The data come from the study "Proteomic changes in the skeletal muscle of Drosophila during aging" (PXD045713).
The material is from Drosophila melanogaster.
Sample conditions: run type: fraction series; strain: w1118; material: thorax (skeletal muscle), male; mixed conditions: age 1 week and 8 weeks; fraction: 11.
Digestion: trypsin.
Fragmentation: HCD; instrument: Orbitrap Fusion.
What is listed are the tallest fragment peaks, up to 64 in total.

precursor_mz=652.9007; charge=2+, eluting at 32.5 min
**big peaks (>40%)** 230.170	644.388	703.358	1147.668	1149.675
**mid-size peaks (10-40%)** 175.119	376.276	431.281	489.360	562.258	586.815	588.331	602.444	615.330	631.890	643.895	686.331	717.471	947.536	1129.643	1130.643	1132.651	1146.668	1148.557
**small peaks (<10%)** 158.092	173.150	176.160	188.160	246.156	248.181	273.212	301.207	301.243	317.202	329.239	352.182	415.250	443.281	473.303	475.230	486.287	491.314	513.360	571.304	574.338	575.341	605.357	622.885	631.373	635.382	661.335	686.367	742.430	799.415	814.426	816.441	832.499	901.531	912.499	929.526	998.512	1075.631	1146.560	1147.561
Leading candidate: (+229.16)-SRDDIIK(+229.16)
P(correct): 50%
Also possible: (+229.16)-SRDDLLK(+229.16), 50%
The I/L forms fit the peaks equally well.
Labelled peaks for the first candidate: parent-17(2+) at 644.388; tag ion at 230.170; b4 at 703.358; y3 at 602.444; y1 at 376.276; b4-17 at 686.331; parent-18(2+) at 643.895; y4 at 717.471; b3 at 588.331; y2 at 489.360; b2 at 473.303; b6 at 929.526; y5 at 832.499; b5-17 at 799.415; b5 at 816.441; b3-17 at 571.304; b6-17 at 912.499; a6 at 901.531; y6-17(2+) at 486.287; b1 at 317.202; b4(2+) at 352.182